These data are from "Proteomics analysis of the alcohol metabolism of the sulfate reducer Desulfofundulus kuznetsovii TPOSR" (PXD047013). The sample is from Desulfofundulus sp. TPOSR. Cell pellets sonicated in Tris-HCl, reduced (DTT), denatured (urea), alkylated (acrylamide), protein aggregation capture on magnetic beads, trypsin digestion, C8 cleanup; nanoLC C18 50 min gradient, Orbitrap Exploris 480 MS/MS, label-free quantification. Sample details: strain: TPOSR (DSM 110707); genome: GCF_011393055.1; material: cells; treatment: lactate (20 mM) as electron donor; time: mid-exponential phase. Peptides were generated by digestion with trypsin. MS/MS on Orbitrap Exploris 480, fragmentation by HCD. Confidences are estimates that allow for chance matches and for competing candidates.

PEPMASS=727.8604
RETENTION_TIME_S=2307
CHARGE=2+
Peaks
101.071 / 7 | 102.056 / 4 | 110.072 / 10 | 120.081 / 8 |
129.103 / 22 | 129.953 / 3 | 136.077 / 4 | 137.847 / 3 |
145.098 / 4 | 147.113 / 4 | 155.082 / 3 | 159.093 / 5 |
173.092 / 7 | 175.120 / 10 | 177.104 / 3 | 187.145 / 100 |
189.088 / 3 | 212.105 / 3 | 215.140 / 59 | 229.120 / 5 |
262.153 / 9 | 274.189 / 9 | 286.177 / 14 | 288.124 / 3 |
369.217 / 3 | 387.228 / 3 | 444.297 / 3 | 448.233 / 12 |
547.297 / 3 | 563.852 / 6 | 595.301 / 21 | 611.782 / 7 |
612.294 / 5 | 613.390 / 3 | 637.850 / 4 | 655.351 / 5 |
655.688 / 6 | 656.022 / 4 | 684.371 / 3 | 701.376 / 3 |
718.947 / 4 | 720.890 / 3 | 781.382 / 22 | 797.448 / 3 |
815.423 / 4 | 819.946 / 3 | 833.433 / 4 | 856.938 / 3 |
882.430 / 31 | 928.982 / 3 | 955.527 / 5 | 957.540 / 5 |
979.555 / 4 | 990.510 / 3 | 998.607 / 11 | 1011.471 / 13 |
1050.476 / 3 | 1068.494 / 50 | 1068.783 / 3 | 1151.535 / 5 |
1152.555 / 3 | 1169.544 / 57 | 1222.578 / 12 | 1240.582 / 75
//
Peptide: TLATGETWFWSR
Probability: 0.99
Modifications: none
Molecular formula: C68H95N17O19
Theoretical neutral mass: 1453.6990 Da
Mass error: +5.0 ppm
Cleavages seen: 10 of 11
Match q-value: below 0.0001
Source protein: Histidine biosynthesis bifunctional protein HisIE (hisI, A0A1M6IUC1)
Protein positions: 42-53
Neutral mass: 1453.706 Da
Ion assignments:
y1 +R: 175.120
y2 +S: 262.153
y3 +W: 448.233
y4 +F: 595.301
y5 +W: 781.382
y6 +T: 882.430
y7 +E: 1011.471
y8 +G: 1068.494
y9 +T: 1169.544
y10 +A: 1240.582
b2 +TL: 215.140
b3 +A: 286.177
b4 +T: 387.228
y8-H2O: 1050.476
y9-H2O: 1151.535
y10-H2O: 1222.578
b4-H2O: 369.217
a2: 187.145
int. AT-CO: 145.098
int. AT-H2O: 155.082
int. AT: 173.092
immonium E: 102.056
immonium F: 120.081
immonium W: 159.093